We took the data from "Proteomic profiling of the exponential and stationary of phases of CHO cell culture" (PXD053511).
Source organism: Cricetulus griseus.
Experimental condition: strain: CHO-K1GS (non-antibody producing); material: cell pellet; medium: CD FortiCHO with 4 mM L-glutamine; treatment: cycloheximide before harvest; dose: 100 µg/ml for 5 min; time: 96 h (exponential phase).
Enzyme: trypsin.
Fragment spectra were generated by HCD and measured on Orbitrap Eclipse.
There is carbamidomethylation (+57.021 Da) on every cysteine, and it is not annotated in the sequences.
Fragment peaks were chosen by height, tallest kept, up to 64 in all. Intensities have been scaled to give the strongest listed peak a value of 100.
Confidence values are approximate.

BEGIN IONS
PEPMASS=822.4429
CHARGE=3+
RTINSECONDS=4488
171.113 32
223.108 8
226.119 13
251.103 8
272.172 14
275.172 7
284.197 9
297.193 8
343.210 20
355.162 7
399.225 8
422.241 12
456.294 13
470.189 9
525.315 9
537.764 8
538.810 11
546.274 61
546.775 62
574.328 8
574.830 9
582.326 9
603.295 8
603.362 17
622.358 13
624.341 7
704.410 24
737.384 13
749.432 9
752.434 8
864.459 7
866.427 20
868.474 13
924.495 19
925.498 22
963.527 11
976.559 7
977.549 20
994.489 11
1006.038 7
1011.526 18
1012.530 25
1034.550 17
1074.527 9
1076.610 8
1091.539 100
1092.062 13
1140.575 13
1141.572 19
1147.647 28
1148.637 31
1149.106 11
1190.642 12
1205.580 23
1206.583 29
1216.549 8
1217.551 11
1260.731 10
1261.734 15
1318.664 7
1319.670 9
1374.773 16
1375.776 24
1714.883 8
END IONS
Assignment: AVLDGPAKPNLALNPQEDSLFQK (prob. 99%)
Modifications: none | Calculated mass: 2464.2962 Da | Protein match: MKI67 FHA domain-interacting nucleolar phosphoprotein (Nifk, G3H134) | Residues: 2-24 | Residues the ladder does not order: A1-V2, G5-A7, P9-N10, S19-L20, Q22-K23
Annotation: 275.17 = y2 | 422.24 = y3 | 622.36 = y5 | 737.38 = y6 | 866.43 = y7 | 994.49 = y8 | 1091.54 = y9 | 546.27 = y9^2+ | 1205.58 = y10 | 603.30 = y10^2+ | 1318.66 = y11 | 171.11 = b2 | 284.20 = b3 | 399.23 = b4 | 624.34 = b7 | 752.43 = b8 | 963.53 = b10 | 1076.61 = b11 | 538.81 = b11^2+ | 1147.65 = b12 | 574.33 = b12^2+ | 1260.73 = b13 | 1374.77 = b14 | 537.76 = y9-NH3^2+ | 226.12 = int. PQ | 297.19 = int. PAK | 355.16 = int. PQE | 470.19 = int. PQED | 546.78 = y9^2+ isotope | 574.83 = b12^2+ isotope | 1206.58 = y10 isotope | 1261.73 = b13 isotope | 1319.67 = y11 isotope | 1375.78 = b14 isotope
Probable co-eluting peptide: YSETLKPDNFEESGYTFIAPR, 3+, precursor 822.06. Ions: 251.10 = b2 | 272.17 = y2 | 343.21 = y3 | 456.29 = y4 | 603.36 = y5 | 704.41 = y6 | 924.50 = y8 | 1011.53 = y9 | 1140.58 = y10